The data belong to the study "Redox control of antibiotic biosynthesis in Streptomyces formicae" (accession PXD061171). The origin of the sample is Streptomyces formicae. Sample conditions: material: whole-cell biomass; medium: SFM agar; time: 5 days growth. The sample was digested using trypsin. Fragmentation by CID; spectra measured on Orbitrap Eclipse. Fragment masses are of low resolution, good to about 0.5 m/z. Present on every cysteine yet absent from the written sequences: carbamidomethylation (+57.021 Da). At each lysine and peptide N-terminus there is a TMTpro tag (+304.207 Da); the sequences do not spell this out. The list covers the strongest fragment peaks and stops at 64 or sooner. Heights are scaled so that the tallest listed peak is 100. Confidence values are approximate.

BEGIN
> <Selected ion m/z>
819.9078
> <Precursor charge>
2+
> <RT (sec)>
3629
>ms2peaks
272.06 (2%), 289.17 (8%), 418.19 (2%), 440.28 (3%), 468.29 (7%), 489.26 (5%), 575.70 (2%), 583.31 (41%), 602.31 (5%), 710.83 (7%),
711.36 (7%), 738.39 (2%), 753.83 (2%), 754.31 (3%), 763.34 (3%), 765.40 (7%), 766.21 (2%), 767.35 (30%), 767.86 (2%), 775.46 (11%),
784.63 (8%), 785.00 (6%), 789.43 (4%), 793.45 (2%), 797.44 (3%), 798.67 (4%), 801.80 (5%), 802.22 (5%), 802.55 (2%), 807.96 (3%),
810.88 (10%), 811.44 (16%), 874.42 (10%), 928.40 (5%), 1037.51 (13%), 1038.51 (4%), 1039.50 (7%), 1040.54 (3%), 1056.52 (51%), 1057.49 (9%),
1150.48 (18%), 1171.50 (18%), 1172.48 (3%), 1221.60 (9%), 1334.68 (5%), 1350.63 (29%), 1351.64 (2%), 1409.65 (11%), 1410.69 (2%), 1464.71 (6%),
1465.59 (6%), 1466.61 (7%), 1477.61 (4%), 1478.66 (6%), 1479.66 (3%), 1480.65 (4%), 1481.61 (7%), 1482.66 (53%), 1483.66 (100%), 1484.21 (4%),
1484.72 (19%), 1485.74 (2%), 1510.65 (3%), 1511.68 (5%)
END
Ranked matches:
1. YDQYYLAENR [0.99]
Mods: only the fixed ones; Calculated monoisotopic mass: 1637.8010 Da; Precursor error: +0.0 ppm; Matched intensity: 44%; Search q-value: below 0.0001; Taxon: Streptomyces formicae
Assignments: 289.17 y2, 418.19 y3, 489.26 y4, 602.31 y5, 765.40 y6, 928.40 y7, 1056.52 y8, 1171.50 y9, 468.29 b1, 583.31 b2, 711.36 b3, 874.42 b4, 1037.51 b5, 1150.48 b6, 1221.60 b7, 1350.63 b8, 1464.71 b9, 272.06 y2-NH3, 1039.50 y8-NH3, 440.28 a1, 810.88 precursor-H2O 2+, 766.21 y6 M+1, 1040.54 y8-NH3 M+1, 1057.49 y8 M+1, 1172.48 y9 M+1, 1351.64 b8 M+1, 1465.59 b9 M+1